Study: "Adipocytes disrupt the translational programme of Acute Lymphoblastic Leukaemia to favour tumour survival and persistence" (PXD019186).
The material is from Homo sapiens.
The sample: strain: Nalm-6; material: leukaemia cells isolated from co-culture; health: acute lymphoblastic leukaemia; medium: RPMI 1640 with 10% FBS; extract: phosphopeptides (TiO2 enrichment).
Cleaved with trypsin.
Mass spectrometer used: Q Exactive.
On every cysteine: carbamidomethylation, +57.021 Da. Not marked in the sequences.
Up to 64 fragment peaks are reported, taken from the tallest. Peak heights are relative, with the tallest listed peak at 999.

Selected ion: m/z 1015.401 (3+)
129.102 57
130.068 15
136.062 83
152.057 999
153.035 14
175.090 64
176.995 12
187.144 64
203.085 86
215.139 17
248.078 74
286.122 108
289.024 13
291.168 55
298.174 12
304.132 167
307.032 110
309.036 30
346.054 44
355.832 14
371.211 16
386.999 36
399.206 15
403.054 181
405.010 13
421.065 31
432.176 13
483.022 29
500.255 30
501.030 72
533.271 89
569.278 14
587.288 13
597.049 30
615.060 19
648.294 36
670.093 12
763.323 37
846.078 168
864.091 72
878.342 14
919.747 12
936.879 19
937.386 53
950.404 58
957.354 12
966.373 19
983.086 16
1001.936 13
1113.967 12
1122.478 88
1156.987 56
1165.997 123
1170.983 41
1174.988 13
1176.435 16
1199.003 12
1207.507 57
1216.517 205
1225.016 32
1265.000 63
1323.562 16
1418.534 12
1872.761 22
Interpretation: MATLTSGGEKPNKDLES[+79.9663]CS[+79.9663]DDDNQGSK
Certainty: 0.25
Other contenders: MATLT[+79.9663]SGGEKPNKDLES[+79.9663]CSDDDNQGSK (0.25); MATLT[+79.9663]SGGEKPNKDLESCS[+79.9663]DDDNQGSK (0.15); MATLTS[+79.9663]GGEKPNKDLES[+79.9663]CSDDDNQGSK (0.15); something else (0.20)
Too few site-determining ions to place the modification firmly.
Precursor neutral mass: 3043.181 Da
Peak identities under the best match:
y3: 291.168
y5: 533.271
y6: 648.294
y7: 763.323
y8: 878.342
b2: 203.085
b3: 304.132
y1-H2O: 129.102
b3-H2O: 286.122
b4-H2O: 399.206
b5-H2O: 500.255
b6-H2O: 587.288
a2: 175.090